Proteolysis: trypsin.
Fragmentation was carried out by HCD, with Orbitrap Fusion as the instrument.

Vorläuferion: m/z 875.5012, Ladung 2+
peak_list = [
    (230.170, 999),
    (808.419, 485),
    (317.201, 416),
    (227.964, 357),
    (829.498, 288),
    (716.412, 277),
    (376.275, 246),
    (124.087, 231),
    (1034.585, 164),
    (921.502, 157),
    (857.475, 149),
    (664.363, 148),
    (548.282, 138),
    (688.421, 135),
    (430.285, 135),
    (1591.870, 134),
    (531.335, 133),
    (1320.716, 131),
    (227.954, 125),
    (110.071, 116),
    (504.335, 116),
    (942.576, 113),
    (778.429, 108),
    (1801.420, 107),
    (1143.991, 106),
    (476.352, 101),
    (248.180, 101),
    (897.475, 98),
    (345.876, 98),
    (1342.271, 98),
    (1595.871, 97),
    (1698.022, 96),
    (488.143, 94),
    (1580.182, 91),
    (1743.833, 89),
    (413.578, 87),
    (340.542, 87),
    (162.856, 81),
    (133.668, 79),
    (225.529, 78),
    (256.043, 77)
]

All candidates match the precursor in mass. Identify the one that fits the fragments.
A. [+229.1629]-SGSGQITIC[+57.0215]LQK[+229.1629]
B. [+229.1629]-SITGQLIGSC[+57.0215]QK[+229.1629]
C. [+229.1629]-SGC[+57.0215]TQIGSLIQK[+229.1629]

It is B, [+229.1629]-SITGQLIGSC[+57.0215]QK[+229.1629]. A count of matched b and y ions gives 3 for A, 13 for B and 3 for C.

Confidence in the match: almost certain, 99%
Interpreted peaks:
y1 376.28
y2 504.34
y3 664.36
y5 808.42
y6 921.50
y7 1034.59
y10 1320.72
b1 317.20
b2 430.29
b3 531.34
b5 716.41
b6 829.50
b7 942.58
a5 688.42
tag ion 230.17